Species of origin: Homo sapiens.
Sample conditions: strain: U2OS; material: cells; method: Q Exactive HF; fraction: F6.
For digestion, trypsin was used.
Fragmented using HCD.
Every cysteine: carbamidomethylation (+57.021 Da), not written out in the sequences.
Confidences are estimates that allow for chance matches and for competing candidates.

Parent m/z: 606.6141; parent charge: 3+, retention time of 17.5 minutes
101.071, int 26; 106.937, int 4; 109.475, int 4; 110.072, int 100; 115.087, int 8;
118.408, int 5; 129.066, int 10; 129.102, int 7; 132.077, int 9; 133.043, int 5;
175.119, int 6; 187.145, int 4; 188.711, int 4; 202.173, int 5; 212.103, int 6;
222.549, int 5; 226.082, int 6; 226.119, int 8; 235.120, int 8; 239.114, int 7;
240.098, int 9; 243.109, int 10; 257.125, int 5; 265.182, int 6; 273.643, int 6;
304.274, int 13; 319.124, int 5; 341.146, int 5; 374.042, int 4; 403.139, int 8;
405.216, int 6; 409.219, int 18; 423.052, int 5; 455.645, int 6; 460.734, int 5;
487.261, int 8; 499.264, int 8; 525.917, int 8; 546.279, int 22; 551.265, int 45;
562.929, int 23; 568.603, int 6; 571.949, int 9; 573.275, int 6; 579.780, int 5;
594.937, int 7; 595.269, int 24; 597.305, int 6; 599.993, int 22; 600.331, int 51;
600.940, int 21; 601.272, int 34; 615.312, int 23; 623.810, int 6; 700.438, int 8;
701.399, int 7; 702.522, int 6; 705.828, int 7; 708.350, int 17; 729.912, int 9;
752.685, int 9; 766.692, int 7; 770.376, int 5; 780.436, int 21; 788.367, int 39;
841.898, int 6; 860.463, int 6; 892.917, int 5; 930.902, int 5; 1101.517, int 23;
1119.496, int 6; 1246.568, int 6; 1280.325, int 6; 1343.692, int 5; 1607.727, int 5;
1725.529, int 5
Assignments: y1 +R = 175.119; y3 +SF = 409.219; y4 +H = 546.279; y4²⁺ = 273.643; y6 +SH = 770.376; y9 +PFS = 1101.517; y9²⁺ = 551.265; y10²⁺ +K = 615.312; y11²⁺ +W = 708.350; y12²⁺ +C = 788.367; y12³⁺ = 525.917; y13³⁺ +Q = 568.603; b2 +NQ = 243.109; b3 +C = 403.139; b2-NH3 = 226.082; precursor-NH3³⁺ = 600.940; Q immonium = 101.071; H immonium = 110.072; C(cam) immonium = 133.043; precursor-NH3³⁺ 13C = 601.272
Proposed peptides:
1. NQCWKPFSSHHSFR [99%]
Formula: C81H112N26O21S
Mass error: -0.6 ppm
Bonds covered: 9 of 13
Protein: Zinc finger protein 136 (ZNF136, P52737)
Organism: Homo sapiens
Residues whose order the peaks leave open: P6-S8, S9-H10, S12-F13